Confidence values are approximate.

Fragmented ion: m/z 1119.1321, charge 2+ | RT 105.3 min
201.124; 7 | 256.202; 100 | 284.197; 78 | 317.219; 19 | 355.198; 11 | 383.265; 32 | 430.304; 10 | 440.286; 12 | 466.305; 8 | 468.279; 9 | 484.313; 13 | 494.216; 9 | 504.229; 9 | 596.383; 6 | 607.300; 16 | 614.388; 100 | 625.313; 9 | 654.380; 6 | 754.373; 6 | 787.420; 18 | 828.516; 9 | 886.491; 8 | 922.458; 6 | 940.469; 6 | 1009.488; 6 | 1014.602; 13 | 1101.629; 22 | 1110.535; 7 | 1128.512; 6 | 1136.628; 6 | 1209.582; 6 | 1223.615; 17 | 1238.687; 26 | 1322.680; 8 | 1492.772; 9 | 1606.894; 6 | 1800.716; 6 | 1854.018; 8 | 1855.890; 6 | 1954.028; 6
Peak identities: y3 (317.219); y4 (430.304); y6 (614.388); y8 (828.516); y9 (1014.602); y10 (1101.629); y11 (1238.687); b2 (284.197); b3 (383.265); b4 (484.313); b7 (787.420); b8 (886.491); b10 (1136.628); y6-H2O (596.383); b4-H2O (466.305); b6-H2O (654.380); b13-H2O (1492.772); a2 (256.202); internal VT (201.124); internal PSIG (355.198); internal PSIGI (468.279)
Ranking:
- (cam)-ILVTSTDVIHSWTIPSIGIK	0.75
- none of these	0.25
Measured neutral mass: 2236.250 Da

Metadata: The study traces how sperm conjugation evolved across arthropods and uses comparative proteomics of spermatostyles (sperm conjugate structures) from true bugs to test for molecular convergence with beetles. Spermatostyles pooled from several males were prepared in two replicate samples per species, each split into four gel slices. Sample details: organism: Cuerna striata; material: spermatostyles (pooled from several males); extract: SDS-PAGE gel slice, in-gel tryptic digest; fraction: gel slice 3. Digested with trypsin. The mass spectrometer was Orbitrap Fusion Lumos.